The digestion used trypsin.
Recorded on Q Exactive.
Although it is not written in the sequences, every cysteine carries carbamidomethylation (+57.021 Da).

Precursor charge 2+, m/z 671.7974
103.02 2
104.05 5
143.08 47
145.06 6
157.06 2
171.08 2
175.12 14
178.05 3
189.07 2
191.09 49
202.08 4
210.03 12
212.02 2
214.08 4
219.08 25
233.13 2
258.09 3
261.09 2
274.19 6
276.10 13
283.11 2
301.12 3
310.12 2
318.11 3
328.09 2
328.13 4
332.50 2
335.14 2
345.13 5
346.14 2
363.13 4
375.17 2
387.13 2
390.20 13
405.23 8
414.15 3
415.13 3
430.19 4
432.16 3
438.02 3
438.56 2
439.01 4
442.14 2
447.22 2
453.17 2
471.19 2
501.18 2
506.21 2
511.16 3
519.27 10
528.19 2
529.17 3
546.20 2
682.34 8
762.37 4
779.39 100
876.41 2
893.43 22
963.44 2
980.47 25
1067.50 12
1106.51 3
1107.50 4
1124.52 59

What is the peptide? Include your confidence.
SMGSSNPYNMVR
ID confidence: near certain

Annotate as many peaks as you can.
y_6 (779.39), y_10 (1124.52), a_2 (191.09), b_2 (219.08), y_8 (980.47), y_7 (893.43), y_1 (175.12), b_3 (276.10), y_6(2+) (390.20), y_9 (1067.50), y_4 (519.27), y_3 (405.23), y_5 (682.34), y_2 (274.19), internal GS (145.06), b_4-H2O (345.13), imm(M) (104.05), y_6-NH3 (762.37), internal SN (202.08), b_4 (363.13), y_10-NH3 (1107.50), y_10-H2O (1106.51), b_5-H2O (432.16), b_3-H2O (258.09), internal GSSN (346.14), y_7-NH3 (876.41), b_6-H2O (546.20), internal MG (189.07), a_4 (335.14), internal NPY (375.17), internal PYNM (506.21), y_8-NH3 (963.44), y_7(2+) (447.22)

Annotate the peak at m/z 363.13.
Peak m/z 363.13 -> b_4: the first 4 residues (SMGS), charge 1+.

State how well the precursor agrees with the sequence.
Calculated m/z: 671.7976; error: -0.2 ppm.

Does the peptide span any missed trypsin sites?
Count: 0.

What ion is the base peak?
m/z 779.39, ion y_6, the last 6 residues (PYNMVR), charge 1+.